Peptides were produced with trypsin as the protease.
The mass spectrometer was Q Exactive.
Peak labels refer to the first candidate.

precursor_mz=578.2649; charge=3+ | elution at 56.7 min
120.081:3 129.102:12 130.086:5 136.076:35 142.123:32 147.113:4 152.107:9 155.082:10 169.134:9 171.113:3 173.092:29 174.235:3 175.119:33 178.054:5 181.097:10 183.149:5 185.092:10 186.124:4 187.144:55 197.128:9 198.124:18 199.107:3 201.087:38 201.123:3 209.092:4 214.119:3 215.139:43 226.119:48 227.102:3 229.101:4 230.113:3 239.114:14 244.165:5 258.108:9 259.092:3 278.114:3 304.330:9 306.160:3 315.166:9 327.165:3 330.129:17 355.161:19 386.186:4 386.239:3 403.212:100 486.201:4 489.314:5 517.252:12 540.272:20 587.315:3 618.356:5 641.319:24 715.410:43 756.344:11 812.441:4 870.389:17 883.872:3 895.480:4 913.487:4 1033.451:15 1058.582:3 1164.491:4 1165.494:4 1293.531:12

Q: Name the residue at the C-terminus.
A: Arginine (R)

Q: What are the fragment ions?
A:
m/z 175.12: y1 +R
m/z 306.16: y2 +M
m/z 403.21: y3 +P
m/z 540.27: y4 +H
m/z 641.32: y5 +T
m/z 756.34: y6 +D
m/z 870.39: y7 +N
m/z 1033.45: y8 +Y
m/z 1164.49: y9 +M
m/z 1293.53: y10 +E
m/z 215.14: b2 +IT
m/z 386.19: y3-NH3
m/z 197.13: b2-H2O
m/z 187.14: a2
m/z 171.11: internal-TP-CO
m/z 181.10: internal-TP-H2O
m/z 198.12: internal-PQ-CO
m/z 199.11: internal-TP
m/z 226.12: internal-PQ
m/z 229.10: internal-PM
m/z 230.11: internal-QE-CO
m/z 239.11: internal-TH
m/z 258.11: internal-QE
m/z 278.11: internal-YN
m/z 327.17: internal-TPQ
m/z 355.16: internal-PQE
m/z 486.20: internal-PQEM
m/z 136.08: imm Y
m/z 1165.49: y9 M+1

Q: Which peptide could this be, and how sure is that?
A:
  ITPQEMYNDTHPMR - almost certain, 99%

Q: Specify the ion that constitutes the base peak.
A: The signal at m/z 403.212 corresponds to y3, namely the last 3 residues (PMR), charge 1+.

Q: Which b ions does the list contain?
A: b2.